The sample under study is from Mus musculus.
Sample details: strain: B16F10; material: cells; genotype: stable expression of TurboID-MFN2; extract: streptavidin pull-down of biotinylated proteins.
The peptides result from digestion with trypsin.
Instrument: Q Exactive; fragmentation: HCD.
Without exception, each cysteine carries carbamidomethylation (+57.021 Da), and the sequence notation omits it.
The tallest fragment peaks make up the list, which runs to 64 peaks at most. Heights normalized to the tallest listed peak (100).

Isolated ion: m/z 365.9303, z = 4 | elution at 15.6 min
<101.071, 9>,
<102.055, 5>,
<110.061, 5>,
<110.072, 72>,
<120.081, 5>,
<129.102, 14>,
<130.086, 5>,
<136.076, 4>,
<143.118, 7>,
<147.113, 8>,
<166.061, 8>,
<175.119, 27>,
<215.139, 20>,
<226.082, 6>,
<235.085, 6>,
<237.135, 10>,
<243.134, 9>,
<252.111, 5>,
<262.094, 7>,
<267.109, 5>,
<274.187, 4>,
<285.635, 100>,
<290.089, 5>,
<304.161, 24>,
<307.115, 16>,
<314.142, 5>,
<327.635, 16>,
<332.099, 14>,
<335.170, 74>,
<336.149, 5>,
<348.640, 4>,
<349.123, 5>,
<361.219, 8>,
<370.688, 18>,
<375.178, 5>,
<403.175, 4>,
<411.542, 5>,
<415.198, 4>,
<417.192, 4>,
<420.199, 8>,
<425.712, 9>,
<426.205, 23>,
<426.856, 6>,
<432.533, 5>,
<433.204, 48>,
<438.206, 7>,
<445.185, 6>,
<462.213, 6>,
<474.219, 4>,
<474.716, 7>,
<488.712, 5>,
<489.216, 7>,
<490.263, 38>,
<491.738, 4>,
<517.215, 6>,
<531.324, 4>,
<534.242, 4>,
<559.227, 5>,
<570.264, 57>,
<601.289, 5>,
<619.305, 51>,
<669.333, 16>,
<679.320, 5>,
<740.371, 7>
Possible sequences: {"NNHLNQAVHEER": "confident"}
Modifications: none
Cleavages seen: 8 of 11
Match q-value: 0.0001
Source protein: RalA-binding protein 1 (Ralbp1, Q62172)
Protein positions: 570-581
Neutral mass: 1459.692 Da
Order taken from the database: H3-L4, N5-Q6
Ion assignments: y1 = 175.119, y2 = 304.161, y3 = 433.204, y4 = 570.264, y4²⁺ = 285.635, y5 = 669.333, y5²⁺ = 335.170, y6 = 740.371, y6²⁺ = 370.688, y8²⁺ = 491.738, y10³⁺ = 411.542, y3-H2O = 415.198, y7-H2O²⁺ = 425.712, y7-NH3²⁺ = 426.205, b3-NH3 = 349.123, b4-NH3 = 462.213, internal-VH = 237.135, internal-NH = 252.111, internal-HE = 267.109, immonium Q = 101.071, immonium E = 102.055, immonium H = 110.072